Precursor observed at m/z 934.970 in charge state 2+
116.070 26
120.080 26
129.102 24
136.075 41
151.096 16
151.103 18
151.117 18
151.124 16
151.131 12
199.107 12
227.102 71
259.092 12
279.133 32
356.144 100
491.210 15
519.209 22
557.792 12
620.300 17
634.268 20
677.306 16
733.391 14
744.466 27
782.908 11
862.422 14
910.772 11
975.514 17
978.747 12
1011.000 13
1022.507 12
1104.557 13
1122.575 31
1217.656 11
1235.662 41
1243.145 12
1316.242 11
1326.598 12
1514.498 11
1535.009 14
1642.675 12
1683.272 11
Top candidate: EGGTFKLELFLPEEYP (confidence 99%)
Calculated mass: 1867.9244 Da
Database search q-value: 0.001
Organism: Homo sapiens
Measured neutral mass: 1867.925 Da
Order not shown by the fragments: E1-K6, P12-E14
Fragment ions: y1 (116.070), y2 (279.133), y5 (634.268), b6 (620.300), b7 (733.391), b8 (862.422), b9 (975.514), b10 (1122.575), b11 (1235.662), y4-H2O (519.209), b10-H2O (1104.557), b11-H2O (1217.656), PEE internal (356.144), imm F (120.080), imm Y (136.075)

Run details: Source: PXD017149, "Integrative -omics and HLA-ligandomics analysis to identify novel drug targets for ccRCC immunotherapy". The biological source of the sample is Homo sapiens. Conditions of this sample: material: tumor tissue; clinical group: clear cell renal cell carcinoma; extract: HLA class II peptides (Tü39 and L243 immunoprecipitation). These are peptides measured without any protease digest. Acquired on LTQ Orbitrap with HCD.